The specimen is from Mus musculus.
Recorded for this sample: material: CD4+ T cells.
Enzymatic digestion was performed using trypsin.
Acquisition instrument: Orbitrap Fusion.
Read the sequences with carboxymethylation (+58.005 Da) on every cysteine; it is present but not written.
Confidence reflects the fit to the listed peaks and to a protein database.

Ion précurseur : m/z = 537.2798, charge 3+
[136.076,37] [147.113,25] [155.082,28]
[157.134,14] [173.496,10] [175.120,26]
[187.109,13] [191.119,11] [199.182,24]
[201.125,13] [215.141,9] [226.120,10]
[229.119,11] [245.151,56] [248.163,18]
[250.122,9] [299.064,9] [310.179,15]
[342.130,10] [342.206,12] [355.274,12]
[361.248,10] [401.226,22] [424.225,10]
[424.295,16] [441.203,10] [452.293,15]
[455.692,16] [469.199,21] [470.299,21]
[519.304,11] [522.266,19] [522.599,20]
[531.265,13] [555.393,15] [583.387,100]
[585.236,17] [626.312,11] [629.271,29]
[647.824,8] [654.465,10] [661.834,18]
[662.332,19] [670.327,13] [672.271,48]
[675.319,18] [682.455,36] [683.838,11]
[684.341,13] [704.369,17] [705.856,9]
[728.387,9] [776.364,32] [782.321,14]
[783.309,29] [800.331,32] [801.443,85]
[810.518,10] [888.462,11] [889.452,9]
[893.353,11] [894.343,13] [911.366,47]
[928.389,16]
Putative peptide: KLLDLVQQSCNYK, probability 99%
PTMs: only the fixed ones
Molecular formula: C70H116N18O23S
Error: -0.4 ppm
Bonds covered: 10 of 12
Protein's organism: Mus musculus
Order taken from the database: K1-L3
Peaks accounted for:
y1+: 147.11
y2+: 310.18
y3+: 424.23
y4+: 585.24
y5+: 672.27
y6+: 800.33
y7+: 928.39
b3+: 355.27
b4+: 470.30
b5+: 583.39
b6+: 682.46
b7+: 810.52
y6-H2O+: 782.32
y6-NH3+: 783.31
y7-NH3+: 911.37
y7-H2O++: 455.69
b4-H2O+: 452.29
a5+: 555.39
a6+: 654.47
internal LLD: 342.21
imm Y: 136.08